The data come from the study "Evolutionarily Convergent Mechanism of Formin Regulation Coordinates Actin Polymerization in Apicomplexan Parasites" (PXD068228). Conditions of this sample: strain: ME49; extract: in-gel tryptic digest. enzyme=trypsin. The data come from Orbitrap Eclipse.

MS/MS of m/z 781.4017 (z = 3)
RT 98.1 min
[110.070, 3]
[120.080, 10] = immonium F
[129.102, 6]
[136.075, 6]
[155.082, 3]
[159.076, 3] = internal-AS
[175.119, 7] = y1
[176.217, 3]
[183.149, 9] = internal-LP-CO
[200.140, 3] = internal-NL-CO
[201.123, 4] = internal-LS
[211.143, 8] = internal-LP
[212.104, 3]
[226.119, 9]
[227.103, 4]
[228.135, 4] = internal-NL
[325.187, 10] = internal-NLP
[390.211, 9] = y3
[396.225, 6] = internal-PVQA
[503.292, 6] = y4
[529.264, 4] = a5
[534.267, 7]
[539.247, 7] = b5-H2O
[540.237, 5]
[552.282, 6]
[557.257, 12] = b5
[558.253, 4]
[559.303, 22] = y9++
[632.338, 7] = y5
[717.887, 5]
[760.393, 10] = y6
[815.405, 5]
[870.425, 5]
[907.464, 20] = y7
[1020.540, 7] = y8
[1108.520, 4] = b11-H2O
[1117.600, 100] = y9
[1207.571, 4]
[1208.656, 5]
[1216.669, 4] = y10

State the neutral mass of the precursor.
(m/z − 1.00728) × 3 = 2341.183 Da.

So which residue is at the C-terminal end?
Arginine (R).

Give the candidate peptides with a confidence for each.
EAENLPVQASSVPLFQELSQR
Assignment confidence: 99%

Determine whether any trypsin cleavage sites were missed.
The peptide contains none.